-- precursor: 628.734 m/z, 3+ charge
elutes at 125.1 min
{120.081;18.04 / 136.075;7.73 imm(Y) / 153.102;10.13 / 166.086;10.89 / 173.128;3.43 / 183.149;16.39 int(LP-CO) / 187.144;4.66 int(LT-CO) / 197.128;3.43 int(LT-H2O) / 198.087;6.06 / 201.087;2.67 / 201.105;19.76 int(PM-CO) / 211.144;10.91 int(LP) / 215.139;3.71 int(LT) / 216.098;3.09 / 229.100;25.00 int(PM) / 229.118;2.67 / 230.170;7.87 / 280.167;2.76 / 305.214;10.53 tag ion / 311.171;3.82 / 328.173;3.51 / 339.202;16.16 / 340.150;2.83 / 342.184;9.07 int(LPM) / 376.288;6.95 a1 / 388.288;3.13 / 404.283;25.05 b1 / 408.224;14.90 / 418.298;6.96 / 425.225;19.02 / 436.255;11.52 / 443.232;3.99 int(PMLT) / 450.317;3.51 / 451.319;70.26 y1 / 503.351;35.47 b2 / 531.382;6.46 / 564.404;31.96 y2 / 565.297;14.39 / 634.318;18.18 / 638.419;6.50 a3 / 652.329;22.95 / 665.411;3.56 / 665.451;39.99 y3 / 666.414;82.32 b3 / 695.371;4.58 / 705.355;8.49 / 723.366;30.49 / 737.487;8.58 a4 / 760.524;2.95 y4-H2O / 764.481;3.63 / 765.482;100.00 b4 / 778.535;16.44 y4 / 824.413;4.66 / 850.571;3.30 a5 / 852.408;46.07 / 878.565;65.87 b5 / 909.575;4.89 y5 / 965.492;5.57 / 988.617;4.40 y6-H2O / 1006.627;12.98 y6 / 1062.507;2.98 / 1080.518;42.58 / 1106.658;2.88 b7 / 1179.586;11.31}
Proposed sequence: (tmtpro)-VVYVLPMLTIK(tmtpro) [99%]
Formula: C78[13C]14H156N14[15N]4O20S
Calculated mass: 1883.1815 Da
Backbone bonds with an ion: 10 of 10
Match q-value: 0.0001
Protein match: Leucine--tRNA ligase, cytoplasmic (Lars1, Q8BMJ2)
Species: Mus musculus

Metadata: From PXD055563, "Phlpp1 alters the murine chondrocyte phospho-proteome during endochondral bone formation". The sample under study is from Mus musculus. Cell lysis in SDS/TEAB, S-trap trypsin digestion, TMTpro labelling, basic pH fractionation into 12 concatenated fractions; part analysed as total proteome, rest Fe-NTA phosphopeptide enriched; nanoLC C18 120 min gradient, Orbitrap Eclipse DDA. Recorded for this sample: material: chondrocytes; extract: total protein (unenriched); fraction: 11. The protease here was trypsin.